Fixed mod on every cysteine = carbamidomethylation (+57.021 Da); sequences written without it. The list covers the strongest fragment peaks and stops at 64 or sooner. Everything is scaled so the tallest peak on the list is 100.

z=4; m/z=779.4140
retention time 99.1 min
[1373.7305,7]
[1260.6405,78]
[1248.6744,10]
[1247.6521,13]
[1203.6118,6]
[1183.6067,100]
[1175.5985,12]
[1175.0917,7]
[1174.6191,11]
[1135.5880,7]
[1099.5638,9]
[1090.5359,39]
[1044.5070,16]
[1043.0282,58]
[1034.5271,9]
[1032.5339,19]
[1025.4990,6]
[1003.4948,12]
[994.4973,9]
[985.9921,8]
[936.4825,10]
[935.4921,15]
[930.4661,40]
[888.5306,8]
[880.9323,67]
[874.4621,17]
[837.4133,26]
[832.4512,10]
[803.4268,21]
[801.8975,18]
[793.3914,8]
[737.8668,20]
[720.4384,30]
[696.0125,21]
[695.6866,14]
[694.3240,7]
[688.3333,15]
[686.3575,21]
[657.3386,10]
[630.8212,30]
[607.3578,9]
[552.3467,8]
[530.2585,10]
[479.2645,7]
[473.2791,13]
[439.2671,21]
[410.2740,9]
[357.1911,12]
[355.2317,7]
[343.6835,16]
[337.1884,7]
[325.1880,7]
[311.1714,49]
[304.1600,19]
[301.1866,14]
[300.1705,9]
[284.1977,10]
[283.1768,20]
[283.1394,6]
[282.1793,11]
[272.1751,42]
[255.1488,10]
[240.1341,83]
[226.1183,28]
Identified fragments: y2 +ER 304.1600, y4 +PE 530.2585, y5 +R 686.3575, y5++ 343.6835, y11 1260.6405, y11++ 630.8212, y12++ +D 688.3333, y13++ +V 737.8668, y14++ +Q 801.8975, y15++ +A 837.4133, y16++ +S 880.9323, y17++ +V 930.4661, y18++ +Q 994.4973, y19++ +P 1043.0282, y19+++ 695.6866, y20++ +L 1099.5638, y22++ +PA 1183.6067, y23++ +K 1247.6521, y27+++ 935.4921, b3 +AAP 240.1341, b4 +A 311.1714, b6 +PA 479.2645, y9-NH3 1025.4990, y14-NH3++ 793.3914, y18-NH3++ 985.9921, y22-NH3++ 1175.0917, a4 283.1768, internal-PQ 226.1183, internal-PAL 282.1793, internal-PQV 325.1880, internal-APAP 337.1884, internal-KPAL 410.2740, internal-PAAAK 439.2671, y22-NH3++ isotope 1175.5985
Putative IDs:
1) AAPAPAAAKPALPQVSAQVDFAALGDRPEER (confident)
Mods: none; Theoretical neutral mass: 3113.6258 Da; Error: +0.4 ppm; Matched intensity: 68%; Backbone bonds with an ion: 18 of 30; Source protein: Dihydrolipoyllysine-residue succinyltransferase component of 2-oxoglutarate dehydrogenase complex (sucB, Q1LLP8); Species: Cupriavidus metallidurans; Precursor neutral mass: 3113.627 Da; Order taken from the database: A1-P3, P5-A6, P10-A11, F21-D26, P28-E29, E30-R31
Apparently also in the isolation window: WIGLSEAGVETIER/2 at m/z 780.41, with b2 300.1705, b3 357.1911, y7 803.4268, y8 874.4621, y10 1090.5359, y13 1373.7305

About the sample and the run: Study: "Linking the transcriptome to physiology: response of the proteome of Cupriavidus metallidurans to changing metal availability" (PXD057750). The sample under study is from Cupriavidus metallidurans CH34. The sample: medium: Tris-buffered mineral salt medium with sodium gluconate. Proteins were digested with trypsin. Acquisition details: instrument Orbitrap Exploris 480, fragmentation HCD.